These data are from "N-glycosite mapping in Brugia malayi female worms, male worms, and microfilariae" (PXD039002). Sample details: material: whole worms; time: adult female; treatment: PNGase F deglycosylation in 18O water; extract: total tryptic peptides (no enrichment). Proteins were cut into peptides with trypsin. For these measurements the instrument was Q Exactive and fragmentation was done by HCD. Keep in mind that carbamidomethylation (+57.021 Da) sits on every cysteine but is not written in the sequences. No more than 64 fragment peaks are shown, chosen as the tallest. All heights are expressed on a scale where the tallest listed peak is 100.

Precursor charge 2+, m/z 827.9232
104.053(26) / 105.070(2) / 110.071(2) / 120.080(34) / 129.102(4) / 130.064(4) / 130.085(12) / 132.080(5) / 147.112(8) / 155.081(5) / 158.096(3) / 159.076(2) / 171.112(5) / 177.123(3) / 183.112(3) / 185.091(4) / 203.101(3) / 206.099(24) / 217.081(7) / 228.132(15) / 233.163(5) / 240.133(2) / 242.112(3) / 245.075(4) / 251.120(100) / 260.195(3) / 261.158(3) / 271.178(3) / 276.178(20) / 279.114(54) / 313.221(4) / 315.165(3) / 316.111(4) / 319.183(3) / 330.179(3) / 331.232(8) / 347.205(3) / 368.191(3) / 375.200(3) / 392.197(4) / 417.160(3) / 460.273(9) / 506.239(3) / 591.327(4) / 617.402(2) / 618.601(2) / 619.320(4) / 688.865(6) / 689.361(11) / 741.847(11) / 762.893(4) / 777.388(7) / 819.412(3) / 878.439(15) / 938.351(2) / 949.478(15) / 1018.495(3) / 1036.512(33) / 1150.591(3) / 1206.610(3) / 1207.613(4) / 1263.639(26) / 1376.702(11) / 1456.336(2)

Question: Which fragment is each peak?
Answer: 104.053 -> M immonium, 120.080 -> F immonium, 129.102 -> y1-H2O, 130.085 -> y1-NH3, 147.112 -> y1, 159.076 -> internal SA, 171.112 -> internal IG, 185.091 -> internal TT-H2O, 203.101 -> internal TT, 217.081 -> internal TD, 228.132 -> internal IGG, 233.163 -> internal FI-CO, 245.075 -> internal DE, 251.120 -> a2, 260.195 -> y2, 261.158 -> internal FI, 279.114 -> b2, 313.221 -> y3-H2O, 315.165 -> internal GGLS, 316.111 -> internal DEA, 331.232 -> y3, 375.200 -> internal FIGG, 392.197 -> b3, 417.160 -> internal TDEA, 460.273 -> y4, 506.239 -> b5, 591.327 -> a6, 619.320 -> b6, 688.865 -> y14²⁺, 777.388 -> b8, 819.412 -> precursor-NH3²⁺, 878.439 -> b9, 949.478 -> y9, 1018.495 -> y10-H2O, 1036.512 -> y10, 1206.610 -> y12, 1207.613 -> y12 iso1, 1263.639 -> y13, 1376.702 -> y14

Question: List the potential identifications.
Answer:
- MFIGGLSATTTDEALK (99%)

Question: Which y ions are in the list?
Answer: y1, y2, y3, y4, y9, y10, y12, y13 and y14.

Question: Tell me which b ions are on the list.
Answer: b2, b3, b5, b6, b8 and b9.